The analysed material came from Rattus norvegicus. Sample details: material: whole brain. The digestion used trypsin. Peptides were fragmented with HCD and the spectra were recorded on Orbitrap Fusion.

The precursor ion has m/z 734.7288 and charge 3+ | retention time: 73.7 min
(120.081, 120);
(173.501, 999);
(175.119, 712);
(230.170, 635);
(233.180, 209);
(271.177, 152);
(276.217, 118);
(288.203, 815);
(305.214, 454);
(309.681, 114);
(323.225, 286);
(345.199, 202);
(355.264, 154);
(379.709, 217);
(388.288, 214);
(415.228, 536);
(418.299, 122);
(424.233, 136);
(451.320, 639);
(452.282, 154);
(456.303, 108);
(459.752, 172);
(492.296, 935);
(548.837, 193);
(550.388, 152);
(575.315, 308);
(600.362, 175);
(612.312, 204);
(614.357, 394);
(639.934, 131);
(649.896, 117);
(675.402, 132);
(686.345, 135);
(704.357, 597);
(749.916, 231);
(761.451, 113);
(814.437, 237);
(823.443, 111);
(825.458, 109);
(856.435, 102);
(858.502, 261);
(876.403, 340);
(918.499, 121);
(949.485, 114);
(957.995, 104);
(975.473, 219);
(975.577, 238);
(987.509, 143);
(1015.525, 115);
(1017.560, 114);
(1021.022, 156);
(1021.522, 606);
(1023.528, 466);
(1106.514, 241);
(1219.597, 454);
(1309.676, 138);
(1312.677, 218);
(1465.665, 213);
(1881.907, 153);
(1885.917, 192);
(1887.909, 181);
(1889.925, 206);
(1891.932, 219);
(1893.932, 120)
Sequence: [+304.2071]-K[+304.2071]MDLMVGDEASELR
Reliability: 99%
PTMs: a TMTpro tag on the N-terminus and a TMTpro tag on K1
Chemical formula: C81[13C]14H162N20[15N]4O30S2
Calculated mass: 2201.1681 Da
Precursor mass error: -1.6 ppm
Intensity explained: 40%
Cleavages seen: 9 of 13
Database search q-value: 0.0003
Protein: Actin-related protein 2 (Actr2, A0A8L2Q2R8)
Residues: 57-70
Species: Rattus norvegicus
Neutral mass: 2201.165 Da
Peak identities: y1 175.119; y2-NH3 271.177; y2 288.203; whole tag 305.214; b3^2+ 492.296; b4^2+ 548.837; y5 575.315; b5^2+ 614.357; y6-H2O 686.345; y6 704.357; b8^2+ 749.916; b9^2+ 814.437; y8 876.403; b12-NH3^2+ 949.485; b12^2+ 957.995; y9 975.473; y10 1106.514; y11 1219.597; y13 1465.665